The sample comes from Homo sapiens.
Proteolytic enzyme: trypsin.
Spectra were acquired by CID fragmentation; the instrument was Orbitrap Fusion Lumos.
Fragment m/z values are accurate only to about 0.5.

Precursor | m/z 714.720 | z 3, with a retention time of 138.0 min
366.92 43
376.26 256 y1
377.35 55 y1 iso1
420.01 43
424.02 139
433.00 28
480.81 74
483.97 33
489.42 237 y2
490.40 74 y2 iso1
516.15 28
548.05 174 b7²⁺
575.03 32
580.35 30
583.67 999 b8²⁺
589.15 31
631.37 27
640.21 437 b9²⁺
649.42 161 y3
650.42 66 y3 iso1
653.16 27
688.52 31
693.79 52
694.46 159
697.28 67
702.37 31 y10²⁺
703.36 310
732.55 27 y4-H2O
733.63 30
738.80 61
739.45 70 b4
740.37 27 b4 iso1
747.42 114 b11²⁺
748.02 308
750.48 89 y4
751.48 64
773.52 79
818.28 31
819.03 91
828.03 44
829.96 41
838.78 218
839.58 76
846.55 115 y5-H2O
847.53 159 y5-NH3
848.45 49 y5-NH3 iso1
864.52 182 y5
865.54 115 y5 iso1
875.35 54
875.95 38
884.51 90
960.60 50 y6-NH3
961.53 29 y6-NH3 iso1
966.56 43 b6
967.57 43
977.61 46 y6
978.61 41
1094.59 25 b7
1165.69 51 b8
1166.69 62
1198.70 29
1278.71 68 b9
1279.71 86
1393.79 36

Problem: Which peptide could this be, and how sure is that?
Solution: [TMT6plex]-MSYQVQQAINTC[Carbamidomethyl]LK[TMT6plex]
Confidence: 99%

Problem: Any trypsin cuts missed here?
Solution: None present.